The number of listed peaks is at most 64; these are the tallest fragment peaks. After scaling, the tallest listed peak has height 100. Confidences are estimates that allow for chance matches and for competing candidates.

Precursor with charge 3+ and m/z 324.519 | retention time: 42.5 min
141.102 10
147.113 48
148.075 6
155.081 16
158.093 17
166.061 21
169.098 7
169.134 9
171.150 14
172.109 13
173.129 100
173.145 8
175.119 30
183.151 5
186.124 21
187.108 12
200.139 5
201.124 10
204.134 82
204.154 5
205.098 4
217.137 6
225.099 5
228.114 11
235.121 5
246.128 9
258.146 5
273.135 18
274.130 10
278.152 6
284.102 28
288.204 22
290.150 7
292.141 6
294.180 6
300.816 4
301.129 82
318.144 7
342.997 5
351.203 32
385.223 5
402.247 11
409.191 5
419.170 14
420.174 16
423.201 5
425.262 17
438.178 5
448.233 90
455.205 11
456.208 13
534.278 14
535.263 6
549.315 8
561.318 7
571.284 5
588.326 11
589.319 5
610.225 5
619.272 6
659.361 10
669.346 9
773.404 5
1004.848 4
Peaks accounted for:
175.12	y1
288.20	y2
425.26	y3
588.33	y4
659.36	y5
773.40	y6
158.09	y1-NH3
171.15	a2
Putative peptide: VVNAYHLR (strong)
PTMs: none | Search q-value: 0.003 | Protein: 5'-AMP-activated protein kinase catalytic subunit alpha-2 (Prkaa2, Q09137) | Protein positions: 432-439 | Taxon: Rattus norvegicus | Order taken from the database: none

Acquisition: The sample comes from Rattus norvegicus. Sample conditions: strain: Sprague-Dawley; material: liver; treatment: disulfiram; dose: 100 mg/kg body weight; medium: standard diet; time: 12 weeks. The peptides result from digestion with trypsin. The instrument in this experiment was Q Exactive; ions were fragmented by HCD.